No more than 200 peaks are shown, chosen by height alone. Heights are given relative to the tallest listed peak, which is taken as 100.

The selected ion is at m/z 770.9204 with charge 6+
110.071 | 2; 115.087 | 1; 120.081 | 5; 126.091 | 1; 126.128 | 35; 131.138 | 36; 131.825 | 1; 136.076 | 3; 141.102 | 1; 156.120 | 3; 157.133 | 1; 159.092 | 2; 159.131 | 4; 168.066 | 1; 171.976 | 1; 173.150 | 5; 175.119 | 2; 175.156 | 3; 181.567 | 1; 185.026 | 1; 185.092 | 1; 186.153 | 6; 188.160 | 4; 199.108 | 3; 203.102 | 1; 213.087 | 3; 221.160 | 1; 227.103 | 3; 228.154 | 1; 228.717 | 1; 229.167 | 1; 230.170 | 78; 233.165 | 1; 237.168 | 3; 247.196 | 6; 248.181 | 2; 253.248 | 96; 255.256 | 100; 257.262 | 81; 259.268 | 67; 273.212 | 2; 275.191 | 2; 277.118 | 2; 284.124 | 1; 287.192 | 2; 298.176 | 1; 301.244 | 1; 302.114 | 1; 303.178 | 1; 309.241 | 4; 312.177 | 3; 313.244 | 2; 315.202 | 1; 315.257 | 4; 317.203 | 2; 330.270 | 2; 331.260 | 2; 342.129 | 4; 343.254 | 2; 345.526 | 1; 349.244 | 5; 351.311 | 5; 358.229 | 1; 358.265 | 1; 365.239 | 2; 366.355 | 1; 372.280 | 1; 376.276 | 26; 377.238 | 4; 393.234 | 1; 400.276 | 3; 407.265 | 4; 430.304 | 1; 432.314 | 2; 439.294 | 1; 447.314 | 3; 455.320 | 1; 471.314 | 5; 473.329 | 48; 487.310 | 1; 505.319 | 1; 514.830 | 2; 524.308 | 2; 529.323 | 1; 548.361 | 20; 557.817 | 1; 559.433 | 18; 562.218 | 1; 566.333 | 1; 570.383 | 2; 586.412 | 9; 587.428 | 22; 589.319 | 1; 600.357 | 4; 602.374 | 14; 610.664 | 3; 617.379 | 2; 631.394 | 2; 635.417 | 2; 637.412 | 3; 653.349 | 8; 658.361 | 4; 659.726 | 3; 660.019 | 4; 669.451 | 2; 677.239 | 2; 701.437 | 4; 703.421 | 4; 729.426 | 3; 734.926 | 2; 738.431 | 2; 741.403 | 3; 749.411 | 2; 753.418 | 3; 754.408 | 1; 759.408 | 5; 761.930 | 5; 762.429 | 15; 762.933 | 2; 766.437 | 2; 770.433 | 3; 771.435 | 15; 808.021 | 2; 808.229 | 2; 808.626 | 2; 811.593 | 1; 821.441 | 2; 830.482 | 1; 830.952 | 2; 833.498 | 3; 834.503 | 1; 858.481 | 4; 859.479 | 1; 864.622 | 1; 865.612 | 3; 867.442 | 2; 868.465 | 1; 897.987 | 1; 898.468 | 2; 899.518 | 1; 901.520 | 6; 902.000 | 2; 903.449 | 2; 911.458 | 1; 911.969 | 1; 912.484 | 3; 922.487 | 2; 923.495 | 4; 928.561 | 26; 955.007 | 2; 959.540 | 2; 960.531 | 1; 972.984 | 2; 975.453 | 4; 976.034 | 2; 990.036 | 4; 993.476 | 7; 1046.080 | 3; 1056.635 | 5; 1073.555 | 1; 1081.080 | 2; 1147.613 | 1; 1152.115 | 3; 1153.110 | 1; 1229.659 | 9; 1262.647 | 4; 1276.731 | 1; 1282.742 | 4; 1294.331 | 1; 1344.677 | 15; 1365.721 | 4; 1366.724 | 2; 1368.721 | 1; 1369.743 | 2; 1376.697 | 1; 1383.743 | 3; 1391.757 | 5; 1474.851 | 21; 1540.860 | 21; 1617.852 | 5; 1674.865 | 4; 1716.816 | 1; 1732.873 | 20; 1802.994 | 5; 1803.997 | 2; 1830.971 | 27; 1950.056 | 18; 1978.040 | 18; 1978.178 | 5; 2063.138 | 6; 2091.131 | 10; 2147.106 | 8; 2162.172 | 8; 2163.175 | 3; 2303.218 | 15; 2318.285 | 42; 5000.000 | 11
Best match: (tmt)-K(tmt)PEDWDDK(tmt)EFIPDPEDK(tmt)K(tmt)PEGYDDIPK(tmt) - very strong, 99%
Calculated mass: 4619.4864 Da | Mass error: -1.7 ppm | Protein match: Calreticulin (KIW84_064128, A0A9D4WAS3) | Residues: 220-246 | Species: Pisum sativum | Measured neutral mass: 4619.479 Da | Stretches of unproven order: P2-E3, K8-E9, P12-D13, P14-D16, P19-D23
Ion assignments: cleaved tag at 230.170, y(2) at 473.329, y(14) at 2318.285, reporter ion at 131.138, reporter ion at 126.128, b(9) at 1830.971, y(1) at 376.276, b(4) at 928.561, b(1) at 587.428, a(1) at 559.433, a(10) at 1950.056, b(10) at 1978.040, b(7) at 1344.677, b(13) at 2303.218, b(11) at 2091.131, b(6) at 1229.659, y(3) at 586.412, a(11) at 2063.138, a(9) at 1802.994, F immonium at 120.081, y(9) at 1262.647, b(10)+++ at 660.019, b(3)++ at 407.265, y(4) at 701.437, PED internal at 342.129, b(13)++ at 1152.115, y(2)++ at 237.168, y(11)+++ at 659.726, b(11)++ at 1046.080, Y immonium at 136.076, PEGYDD internal at 677.239, W immonium at 159.092, a(9) M+1 at 1803.997, y(1)-H2O at 358.265, PEGYD internal at 562.218, b(5)++ at 557.817, PEG internal at 284.124, y(2)-H2O at 455.320

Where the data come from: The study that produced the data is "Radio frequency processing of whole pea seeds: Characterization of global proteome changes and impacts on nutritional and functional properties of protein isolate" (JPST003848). Sample: Lathyrus oleraceus subsp. oleraceus. The sample: material: seed protein isolate. The proteins underwent trypsin digestion. What were the spectra measured on? Q Exactive.